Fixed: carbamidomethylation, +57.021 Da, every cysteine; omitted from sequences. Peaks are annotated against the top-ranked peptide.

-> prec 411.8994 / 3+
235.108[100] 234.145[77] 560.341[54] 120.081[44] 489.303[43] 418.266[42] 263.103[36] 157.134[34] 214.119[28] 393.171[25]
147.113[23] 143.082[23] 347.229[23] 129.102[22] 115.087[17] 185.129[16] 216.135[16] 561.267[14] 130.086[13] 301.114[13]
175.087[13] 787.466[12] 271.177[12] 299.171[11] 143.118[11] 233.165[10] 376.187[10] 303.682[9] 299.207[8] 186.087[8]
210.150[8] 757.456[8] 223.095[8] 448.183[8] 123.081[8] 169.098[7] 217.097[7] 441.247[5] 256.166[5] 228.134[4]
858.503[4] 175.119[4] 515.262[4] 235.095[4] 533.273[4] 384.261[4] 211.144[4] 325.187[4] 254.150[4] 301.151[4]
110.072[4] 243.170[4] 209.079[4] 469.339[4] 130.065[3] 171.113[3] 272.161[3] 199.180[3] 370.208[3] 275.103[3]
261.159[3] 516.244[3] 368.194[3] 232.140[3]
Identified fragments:
- 147.113: y1
- 234.145: y2
- 347.229: y3
- 418.266: y4
- 489.303: y5
- 560.341: y6
- 787.466: y9
- 858.503: y10
- 263.103: b2
- 376.187: b3
- 561.267: b6
- 129.102: y1-H2O
- 130.086: y1-NH3
- 216.135: y2-H2O
- 272.161: y6-NH3²⁺
- 235.108: a2
- 533.273: a6
- 115.087: AA-CO internal
- 143.082: AA internal
- 143.118: GI-CO internal
- 157.134: LA-CO internal
- 171.113: GI internal
- 185.129: LA internal
- 186.087: AGG internal
- 214.119: AAA internal
- 228.134: GGI internal
- 233.165: FL-CO internal
- 256.166: IAA internal
- 261.159: FL internal
- 299.171: LAGG internal
- 120.081: F immonium
Peptide call: DFLAGGIAAAISK (confident)
Elemental formula: C56H92N14O17
Calculated monoisotopic mass: 1232.6765 Da
Error: -0.1 ppm
Bond coverage: 10 of 12
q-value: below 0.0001

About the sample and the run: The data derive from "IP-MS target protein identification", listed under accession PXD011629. Sample details: material: SDS-PAGE gel band of immunoprecipitate; treatment: immunoprecipitation with monoclonal antibody; extract: antibody pull-down, in-gel digest. Digest: trypsin. Fragmentation was done with HCD.